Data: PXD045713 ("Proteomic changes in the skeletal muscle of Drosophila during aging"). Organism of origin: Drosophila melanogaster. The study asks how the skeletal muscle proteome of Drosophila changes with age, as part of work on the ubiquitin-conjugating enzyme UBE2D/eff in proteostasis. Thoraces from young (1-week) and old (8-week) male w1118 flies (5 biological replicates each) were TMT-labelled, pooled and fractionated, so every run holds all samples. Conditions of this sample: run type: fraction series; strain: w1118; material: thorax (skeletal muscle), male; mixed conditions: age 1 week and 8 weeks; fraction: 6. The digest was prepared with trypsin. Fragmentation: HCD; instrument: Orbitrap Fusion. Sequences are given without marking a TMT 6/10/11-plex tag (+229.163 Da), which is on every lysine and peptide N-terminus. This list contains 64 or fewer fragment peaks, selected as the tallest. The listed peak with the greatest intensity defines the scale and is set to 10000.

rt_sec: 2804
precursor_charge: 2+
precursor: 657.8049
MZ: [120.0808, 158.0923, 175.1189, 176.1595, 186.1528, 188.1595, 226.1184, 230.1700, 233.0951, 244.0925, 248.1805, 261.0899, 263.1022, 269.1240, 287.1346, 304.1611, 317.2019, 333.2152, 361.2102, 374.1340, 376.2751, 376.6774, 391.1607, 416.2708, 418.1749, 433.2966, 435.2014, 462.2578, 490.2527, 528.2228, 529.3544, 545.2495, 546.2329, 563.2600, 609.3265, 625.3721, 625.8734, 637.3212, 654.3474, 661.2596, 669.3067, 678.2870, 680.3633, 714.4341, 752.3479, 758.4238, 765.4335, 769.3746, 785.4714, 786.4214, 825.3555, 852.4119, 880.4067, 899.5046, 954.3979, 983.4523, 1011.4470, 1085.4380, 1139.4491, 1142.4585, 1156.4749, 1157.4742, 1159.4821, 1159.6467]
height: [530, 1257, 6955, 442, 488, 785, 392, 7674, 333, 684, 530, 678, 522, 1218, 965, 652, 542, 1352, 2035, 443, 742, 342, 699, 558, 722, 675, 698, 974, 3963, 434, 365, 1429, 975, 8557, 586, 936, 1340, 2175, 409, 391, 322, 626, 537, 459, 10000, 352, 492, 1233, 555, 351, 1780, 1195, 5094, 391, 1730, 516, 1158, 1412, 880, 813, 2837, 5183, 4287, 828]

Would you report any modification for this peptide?
None to report.

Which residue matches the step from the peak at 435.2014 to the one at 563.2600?
Observed 128.0586, residue mass 128.0586, matched to glutamine (Q).

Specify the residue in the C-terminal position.
Arginine, symbol R.

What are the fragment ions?
mz,ion
120.0808,imm. F
158.0923,y(1)-NH3
175.1189,y(1)
230.1700,whole tag
233.0951,internal ME-CO
244.0925,internal DQ
261.0899,internal ME
263.1022,internal FD
287.1346,y(2)-NH3
304.1611,y(2)
333.2152,a(1)
361.2102,b(1)
391.1607,internal FDQ
418.1749,y(3)-NH3
435.2014,y(3)
462.2578,a(2)
490.2527,b(2)
545.2495,y(4)-H2O
546.2329,y(4)-NH3
563.2600,y(4)
609.3265,a(3)
637.3212,b(3)
661.2596,y(5)-NH3
678.2870,y(5)
752.3479,b(4)
825.3555,y(6)
852.4119,a(5)
880.4067,b(5)
954.3979,y(7)
983.4523,a(6)
1011.4470,b(6)

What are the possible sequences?
MEFDQMER (prob. 99%)

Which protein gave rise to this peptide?
Alpha-tubulin N-acetyltransferase 1 (Atat, Q9VSY4), residues 401 to 408.

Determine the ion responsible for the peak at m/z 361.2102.
The annotation at m/z 361.2102 is b(1), which stands for the first residue (M), charge 1+.

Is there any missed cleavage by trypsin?
No site was missed.